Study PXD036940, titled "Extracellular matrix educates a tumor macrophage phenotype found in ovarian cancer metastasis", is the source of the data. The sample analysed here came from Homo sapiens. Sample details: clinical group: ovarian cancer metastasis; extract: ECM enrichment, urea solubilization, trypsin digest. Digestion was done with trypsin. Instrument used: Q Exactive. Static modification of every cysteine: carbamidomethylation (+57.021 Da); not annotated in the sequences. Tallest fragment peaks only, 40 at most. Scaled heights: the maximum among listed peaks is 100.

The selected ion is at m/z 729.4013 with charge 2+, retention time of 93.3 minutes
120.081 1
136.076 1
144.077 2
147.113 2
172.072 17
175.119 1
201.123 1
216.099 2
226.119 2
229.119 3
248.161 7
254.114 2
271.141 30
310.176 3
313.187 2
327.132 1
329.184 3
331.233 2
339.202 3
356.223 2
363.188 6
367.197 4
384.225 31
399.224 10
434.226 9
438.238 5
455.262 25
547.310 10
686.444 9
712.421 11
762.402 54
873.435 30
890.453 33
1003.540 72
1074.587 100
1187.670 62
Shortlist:
#1 [+43.0058]-QVLALQSQLADTK - likely, 75%
Labelled peaks:
y10	1074.587
y9	1003.540
y11	1187.670
y7	762.402
y8	890.453
b3	384.225
y8-NH3	873.435
b2	271.141
b4	455.262
b1	172.072
y5	547.310
y4	434.226
y2	248.161
y3	363.188
b4-NH3	438.238
b3-NH3	367.197
y6-H2O^2+	329.184
a1	144.077
y1	147.113
ALQ internal	313.187
b2-NH3	254.114
QS internal	216.099